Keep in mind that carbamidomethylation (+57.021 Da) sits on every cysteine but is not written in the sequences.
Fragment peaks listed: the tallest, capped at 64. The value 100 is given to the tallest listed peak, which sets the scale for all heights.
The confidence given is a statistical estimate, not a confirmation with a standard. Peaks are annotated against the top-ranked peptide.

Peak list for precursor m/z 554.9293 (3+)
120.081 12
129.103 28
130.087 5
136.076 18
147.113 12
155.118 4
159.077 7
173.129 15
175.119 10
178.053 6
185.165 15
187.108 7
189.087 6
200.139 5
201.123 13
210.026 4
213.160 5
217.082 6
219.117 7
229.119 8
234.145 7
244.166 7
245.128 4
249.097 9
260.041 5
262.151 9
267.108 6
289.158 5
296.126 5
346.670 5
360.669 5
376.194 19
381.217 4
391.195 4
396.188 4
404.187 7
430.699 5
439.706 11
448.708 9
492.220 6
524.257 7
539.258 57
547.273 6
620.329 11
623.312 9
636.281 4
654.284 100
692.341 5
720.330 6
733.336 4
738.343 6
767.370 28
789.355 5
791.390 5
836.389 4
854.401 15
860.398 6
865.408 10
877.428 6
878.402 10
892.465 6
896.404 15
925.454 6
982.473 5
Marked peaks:
mz,ion
175.119,y1
262.151,y2
376.194,y3
539.258,y4
654.284,y5
767.370,y6
854.401,y7
267.108,b2
623.312,b5
738.343,b6
896.404,b8
448.708,b8++
245.128,y2-NH3
836.389,y7-H2O
249.097,b2-H2O
492.220,b4-H2O
720.330,b6-H2O
360.669,b6-H2O++
396.188,b7-H2O++
878.402,b8-H2O
439.706,b8-H2O++
159.077,int(AS)
173.129,int(SL-CO)
201.123,int(SL)
229.119,int(DI)
136.076,imm. Y
Leading candidate: EHKDIDASLDYNSR
Match confidence: high
Modifications: none; Precursor mass error: +0.9 ppm; Share of listed intensity explained: 61%; Bond coverage: 10 of 13; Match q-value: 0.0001; Organism: Saccharomyces cerevisiae; Neutral mass: 1661.766 Da

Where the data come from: The sample was prepared from Saccharomyces cerevisiae. The sample: treatment: anti-FLAG pull-down (bait Xrn1-FLAG); extract: SDS-PAGE in-gel tryptic digest. Proteolysis: trypsin. Fragmentation by HCD; spectra measured on Q Exactive.